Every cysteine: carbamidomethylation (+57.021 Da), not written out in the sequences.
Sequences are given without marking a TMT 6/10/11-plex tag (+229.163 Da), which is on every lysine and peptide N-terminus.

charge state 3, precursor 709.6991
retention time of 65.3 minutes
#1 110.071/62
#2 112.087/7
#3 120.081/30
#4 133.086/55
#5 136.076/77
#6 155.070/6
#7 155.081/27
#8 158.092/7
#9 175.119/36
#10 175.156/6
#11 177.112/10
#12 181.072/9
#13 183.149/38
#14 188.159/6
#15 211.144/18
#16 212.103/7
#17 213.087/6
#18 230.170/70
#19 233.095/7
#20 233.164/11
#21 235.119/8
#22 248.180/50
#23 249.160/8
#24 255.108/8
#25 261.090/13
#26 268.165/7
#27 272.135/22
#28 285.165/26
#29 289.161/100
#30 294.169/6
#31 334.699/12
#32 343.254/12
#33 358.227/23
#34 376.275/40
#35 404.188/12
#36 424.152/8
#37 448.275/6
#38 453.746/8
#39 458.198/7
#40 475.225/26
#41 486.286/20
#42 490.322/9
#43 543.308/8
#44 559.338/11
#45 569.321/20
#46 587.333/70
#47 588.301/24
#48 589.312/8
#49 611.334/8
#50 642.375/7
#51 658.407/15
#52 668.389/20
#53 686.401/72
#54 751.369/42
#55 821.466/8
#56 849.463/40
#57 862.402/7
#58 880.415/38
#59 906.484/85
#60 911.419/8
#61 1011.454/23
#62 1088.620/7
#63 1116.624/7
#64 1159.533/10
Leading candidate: QQTVYGPLMEYIADNR, confident
PTMs: only the fixed ones | Chemical formula: C91[13C]4H148N23[15N]O29S | Explained intensity: 68% | Cleavages seen: 13 of 15 | Order taken from the database: P7-L8, Y11-I12
Annotated peaks:
289.16 → y(2)
906.48 → b(6)
136.08 → imm(Y)
686.40 → b(4)
230.17 → tag ion
587.33 → b(3)
751.37 → y(6)
849.46 → b(5)
880.42 → y(7)
183.15 → internal PL-CO
175.12 → y(1)
155.08 → internal GP
475.23 → y(4)
1011.45 → y(8)
358.23 → b(1)
272.14 → y(2)-NH3
569.32 → b(3)-H2O
668.39 → b(4)-H2O
486.29 → b(2)
211.14 → internal PL
658.41 → a(4)
261.09 → internal ME
404.19 → y(3)
559.34 → a(3)
821.47 → a(5)
424.15 → internal MEY
862.40 → y(7)-H2O
112.09 → imm(R-NH3)
158.09 → y(1)-NH3
1088.62 → a(8)
1116.62 → b(8)
458.20 → y(4)-NH3
268.17 → internal GPL
233.10 → internal ME-CO

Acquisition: For digestion, trypsin was used.